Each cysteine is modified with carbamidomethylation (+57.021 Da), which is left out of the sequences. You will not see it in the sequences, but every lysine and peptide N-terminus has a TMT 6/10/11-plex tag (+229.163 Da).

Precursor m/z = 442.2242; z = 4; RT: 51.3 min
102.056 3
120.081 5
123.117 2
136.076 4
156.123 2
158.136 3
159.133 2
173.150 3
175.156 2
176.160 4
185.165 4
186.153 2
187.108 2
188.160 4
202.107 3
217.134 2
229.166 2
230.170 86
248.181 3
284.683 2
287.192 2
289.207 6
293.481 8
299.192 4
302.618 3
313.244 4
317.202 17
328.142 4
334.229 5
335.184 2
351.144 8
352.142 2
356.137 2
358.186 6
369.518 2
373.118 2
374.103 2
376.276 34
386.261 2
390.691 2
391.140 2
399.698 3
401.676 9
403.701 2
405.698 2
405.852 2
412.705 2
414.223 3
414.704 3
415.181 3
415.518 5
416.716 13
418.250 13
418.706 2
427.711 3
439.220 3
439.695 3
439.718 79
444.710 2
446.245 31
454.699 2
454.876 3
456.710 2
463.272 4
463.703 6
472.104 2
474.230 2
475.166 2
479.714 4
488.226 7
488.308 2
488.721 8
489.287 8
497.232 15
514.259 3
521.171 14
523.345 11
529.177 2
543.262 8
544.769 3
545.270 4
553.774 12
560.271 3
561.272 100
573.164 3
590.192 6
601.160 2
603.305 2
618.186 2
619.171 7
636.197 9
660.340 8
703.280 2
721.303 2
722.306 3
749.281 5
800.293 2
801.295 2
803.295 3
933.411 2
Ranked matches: unknown
Observed mass: 1764.868 Da

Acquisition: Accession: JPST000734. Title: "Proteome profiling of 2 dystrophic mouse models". Source species: Mus musculus. The proteins were cleaved with trypsin. The spectra come from Q Exactive, and fragmentation was by HCD.